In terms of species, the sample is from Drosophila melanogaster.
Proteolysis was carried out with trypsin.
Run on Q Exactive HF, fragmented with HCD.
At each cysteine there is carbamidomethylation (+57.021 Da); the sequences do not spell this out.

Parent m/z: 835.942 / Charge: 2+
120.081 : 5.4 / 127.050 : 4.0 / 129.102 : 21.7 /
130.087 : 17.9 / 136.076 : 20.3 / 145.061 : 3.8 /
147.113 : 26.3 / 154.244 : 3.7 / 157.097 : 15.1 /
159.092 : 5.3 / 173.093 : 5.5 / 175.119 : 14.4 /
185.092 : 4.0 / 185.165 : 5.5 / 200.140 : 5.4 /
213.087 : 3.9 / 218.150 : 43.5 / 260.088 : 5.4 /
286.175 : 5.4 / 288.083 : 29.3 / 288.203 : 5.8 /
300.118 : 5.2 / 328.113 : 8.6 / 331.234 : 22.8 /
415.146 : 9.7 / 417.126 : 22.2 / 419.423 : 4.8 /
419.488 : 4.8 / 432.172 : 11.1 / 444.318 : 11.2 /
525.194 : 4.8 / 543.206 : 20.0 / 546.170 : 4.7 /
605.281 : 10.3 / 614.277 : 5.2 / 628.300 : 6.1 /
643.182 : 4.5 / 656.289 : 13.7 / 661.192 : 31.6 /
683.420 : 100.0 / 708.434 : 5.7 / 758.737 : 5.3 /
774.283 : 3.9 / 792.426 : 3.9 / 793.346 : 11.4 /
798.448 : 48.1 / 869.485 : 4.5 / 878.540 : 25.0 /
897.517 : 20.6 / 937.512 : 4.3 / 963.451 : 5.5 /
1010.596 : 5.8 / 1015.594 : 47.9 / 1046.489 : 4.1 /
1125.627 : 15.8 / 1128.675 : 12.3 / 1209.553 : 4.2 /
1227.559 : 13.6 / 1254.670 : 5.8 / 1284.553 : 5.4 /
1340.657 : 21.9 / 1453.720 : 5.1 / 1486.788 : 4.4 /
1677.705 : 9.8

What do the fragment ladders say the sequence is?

The precursor's neutral mass is 1669.869 Da, given m/z 835.942 and charge 2+.

y series | from C-terminus | start H2O + H+ (19.018):
y1 147.113: +128.095 = K
y2 218.150: +71.037 = A
y3 331.234: +113.084 = L/I
y4 444.318: +113.084 = L/I
y6 708.434: +264.116 = perhaps T + Y (order unknown)
y8 878.540: +170.106 = perhaps A + V, or G + L/I (order unknown)
y9 1015.594: +137.054 = H
y10 1128.675: +113.081 = L/I
y? 1486.788: +358.113 = a stretch that the mass alone does not identify
Mass difference, last y ion to MH+: 184.09 = perhaps P + S (order unknown)

Start at 1.007 (a proton) and follow the b series from the N-terminus:
b2 185.092: +184.085 = perhaps P + S (order unknown)
b3 300.118: +115.026 = D
b4 415.146: +115.028 = D
b5 543.206: +128.060 = Q
b6 656.289: +113.083 = L/I
b7 793.346: +137.057 = H
b9 963.451: +170.105 = perhaps A + V, or G + L/I (order unknown)
b11 1227.559: +264.108 = perhaps T + Y (order unknown)
b12 1340.657: +113.098 = L/I
Delta (MH+ - H2O - last b): 312.21 = a mass that would fit R + R

Result: <184.085>DDQLH<170.105><264.108>LLAK, incomplete where a mass is shown. L = Leu or Ile.

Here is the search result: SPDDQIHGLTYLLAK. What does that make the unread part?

SP weighs 184.085, for the gap of 184.085.
GL weighs 170.106, for the gap of 170.105.
TY weighs 264.111, for the gap of 264.108.
The peptide's calculated mass is 1669.868 Da.

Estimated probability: 0.99
Annotated peaks: 147.11 y1, 218.15 y2, 331.23 y3, 444.32 y4, 708.43 y6, 878.54 y8, 1015.59 y9, 1128.68 y10, 1486.79 y13, 792.43 y14^2+, 185.09 b2, 300.12 b3, 415.15 b4, 543.21 b5, 656.29 b6, 793.35 b7, 963.45 b9, 1227.56 b11, 1340.66 b12, 1453.72 b13, 129.10 y1-H2O, 130.09 y1-NH3, 200.14 y2-H2O, 525.19 b5-H2O, 1046.49 b10-H2O, 1209.55 b11-H2O, 605.28 b11-H2O^2+, 157.10 a2, 213.09 int. PD, 328.11 int. PDD, 136.08 imm Y